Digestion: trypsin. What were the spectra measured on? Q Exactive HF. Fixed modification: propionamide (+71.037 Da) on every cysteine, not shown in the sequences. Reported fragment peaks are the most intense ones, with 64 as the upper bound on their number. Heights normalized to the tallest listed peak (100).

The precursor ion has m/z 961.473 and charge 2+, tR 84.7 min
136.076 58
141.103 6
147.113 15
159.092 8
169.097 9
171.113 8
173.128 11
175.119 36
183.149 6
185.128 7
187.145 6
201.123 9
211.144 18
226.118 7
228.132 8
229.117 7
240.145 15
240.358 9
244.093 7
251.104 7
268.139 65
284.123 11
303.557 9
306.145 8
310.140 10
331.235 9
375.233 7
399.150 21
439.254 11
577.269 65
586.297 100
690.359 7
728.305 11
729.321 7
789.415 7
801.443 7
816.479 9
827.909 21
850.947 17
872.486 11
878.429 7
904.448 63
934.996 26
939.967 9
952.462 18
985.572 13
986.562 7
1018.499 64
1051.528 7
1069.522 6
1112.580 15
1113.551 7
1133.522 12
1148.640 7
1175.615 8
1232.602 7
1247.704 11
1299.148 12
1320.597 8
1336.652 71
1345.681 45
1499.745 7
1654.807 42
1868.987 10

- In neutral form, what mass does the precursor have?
  1920.931 Da = 2 × (m/z − 1.00728).

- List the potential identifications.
  #1 [Gln->pyro-Glu]-QRPPDLVDFAVDYFTR (0.99)

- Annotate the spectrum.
  136.076	Y immonium
171.113	int(AV)
175.119	y1
201.123	int(DL-CO)
229.117	int(DL)
240.145	a2
268.139	b2
310.140	int(PPD)
577.269	b5
586.297	y4
690.359	b6
789.415	b7
827.909	y14(2+)
904.448	b8
952.462	p-H2O(2+)
1018.499	y8
1051.528	b9
1133.522	y9
1232.602	y10
1336.652	b12
1345.681	y11
1654.807	y14

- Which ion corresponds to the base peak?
  The peak at m/z 586.297 is assigned to y4, which represents the last 4 residues (YFTR), charge 1+.

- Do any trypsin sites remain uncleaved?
  The peptide contains none.

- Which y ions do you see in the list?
  y1, y4, y8, y9, y10, y11 and y14.

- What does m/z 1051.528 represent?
  The ion at m/z 1051.528 is b9, corresponding to the first 9 residues (QRPPDLVDF), charge 1+.